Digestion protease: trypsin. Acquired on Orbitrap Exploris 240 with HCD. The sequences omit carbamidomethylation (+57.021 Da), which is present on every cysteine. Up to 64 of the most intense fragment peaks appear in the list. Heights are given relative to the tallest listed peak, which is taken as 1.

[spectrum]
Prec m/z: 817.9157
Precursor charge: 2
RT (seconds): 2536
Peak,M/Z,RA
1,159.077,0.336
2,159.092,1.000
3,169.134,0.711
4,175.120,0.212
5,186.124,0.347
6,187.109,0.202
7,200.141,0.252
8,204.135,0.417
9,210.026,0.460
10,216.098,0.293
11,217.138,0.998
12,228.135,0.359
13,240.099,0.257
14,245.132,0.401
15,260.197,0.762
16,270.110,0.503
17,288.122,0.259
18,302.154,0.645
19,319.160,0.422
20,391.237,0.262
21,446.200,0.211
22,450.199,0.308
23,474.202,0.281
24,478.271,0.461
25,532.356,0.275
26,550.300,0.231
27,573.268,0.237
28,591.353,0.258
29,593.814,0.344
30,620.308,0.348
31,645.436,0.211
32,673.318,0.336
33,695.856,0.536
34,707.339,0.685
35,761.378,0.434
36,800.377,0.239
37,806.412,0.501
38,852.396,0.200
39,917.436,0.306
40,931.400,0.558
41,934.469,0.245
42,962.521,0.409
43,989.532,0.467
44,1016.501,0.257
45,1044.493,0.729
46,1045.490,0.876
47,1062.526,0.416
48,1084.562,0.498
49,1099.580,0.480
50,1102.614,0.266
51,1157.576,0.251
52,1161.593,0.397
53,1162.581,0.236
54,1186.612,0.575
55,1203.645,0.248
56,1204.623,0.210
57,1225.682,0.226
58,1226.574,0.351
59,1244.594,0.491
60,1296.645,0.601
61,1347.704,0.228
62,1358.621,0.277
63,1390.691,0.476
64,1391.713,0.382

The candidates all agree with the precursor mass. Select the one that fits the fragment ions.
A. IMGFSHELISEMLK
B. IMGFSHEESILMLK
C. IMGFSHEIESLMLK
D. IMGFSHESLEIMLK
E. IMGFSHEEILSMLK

E, sequence IMGFSHEEILSMLK.

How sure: firm, 99%
Labelled peaks: 217.138 is a2, 1045.490 is b9 iso1, 260.197 is y2, 1044.493 is b9, 302.154 is b3, 1186.612 is y10, 931.400 is b8, 695.856 is y12(2+), 1244.594 is b11, 1099.580 is y9, 1390.691 is y12, 478.271 is y4, 761.378 is y13(2+), 962.521 is y8, 245.132 is b2, 1226.574 is b11-H2O, 593.814 is y10(2+), 673.318 is b6, 391.237 is y3, 591.353 is y5, 1157.576 is b10, 550.300 is y9(2+)